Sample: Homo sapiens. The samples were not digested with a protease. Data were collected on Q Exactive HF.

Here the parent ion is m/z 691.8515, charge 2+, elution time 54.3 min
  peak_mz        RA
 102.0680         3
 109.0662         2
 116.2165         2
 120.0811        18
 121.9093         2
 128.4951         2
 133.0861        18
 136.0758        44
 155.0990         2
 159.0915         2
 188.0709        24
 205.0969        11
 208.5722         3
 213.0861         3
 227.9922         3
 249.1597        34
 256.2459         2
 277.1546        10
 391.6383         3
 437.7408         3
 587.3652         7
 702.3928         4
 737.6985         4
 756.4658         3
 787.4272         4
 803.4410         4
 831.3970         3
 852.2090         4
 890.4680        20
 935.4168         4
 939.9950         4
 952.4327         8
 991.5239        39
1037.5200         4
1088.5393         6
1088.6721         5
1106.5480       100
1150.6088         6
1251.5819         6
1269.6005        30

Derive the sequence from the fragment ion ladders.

The precursor sits at m/z 691.8515 with charge 2+, so the neutral mass is 1381.688 Da.

Reading the y ions from the C-terminus, with water plus a proton (19.018) as the start:
y1 205.0969: +186.0791 = W
y 587.3652: +382.2683 = a gap of unknown composition
y 702.3928: +115.0276 = D
y 803.4410: +101.0482 = T
y 890.4680: +87.0270 = S
y 991.5239: +101.0559 = T
y 1106.5480: +115.0241 = D
y 1269.6005: +163.0525 = Y
Subtracting the last y ion from MH+: 113.10 = L/I

With a proton (1.007) as the starting point, the b ladder from the N-terminus reads:
b2 277.1546: +276.1473 = possibly L/I + Y
b 952.4327: +675.2781 = a gap of unknown composition
From: last b ion; to: whole peptide (MH+ - H2O); difference: 412.25 = a gap of unknown composition

Between the cleavages of b 952.4327 and y 587.3652, by the precursor mass: 156.09 = R
Between the cleavages of b 952.4327 and y 205.0969, by the precursor mass: 226.17 = tentatively L/I + L/I

Reading, N- to C-terminus: LYDTSTDR<226.17>W (unresolved stretches are given as masses). Any L could be I.

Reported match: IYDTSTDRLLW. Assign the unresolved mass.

LL accounts for the 226.17 gap (calc. 226.168).
Its calculated mass is 1381.688 Da, and the precursor gives 1381.688.

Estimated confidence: very high, 99%
Ions assigned: imm. Y = 136.08, imm. W = 159.09, y1 = 205.10, a2 = 249.16, b2 = 277.15, y4 = 587.37, y5 = 702.39, y6 = 803.44, y7 = 890.47, b8-NH3 = 935.42, b8 = 952.43, y8 = 991.52, y9-H2O = 1088.54, y9 = 1106.55, y10 = 1269.60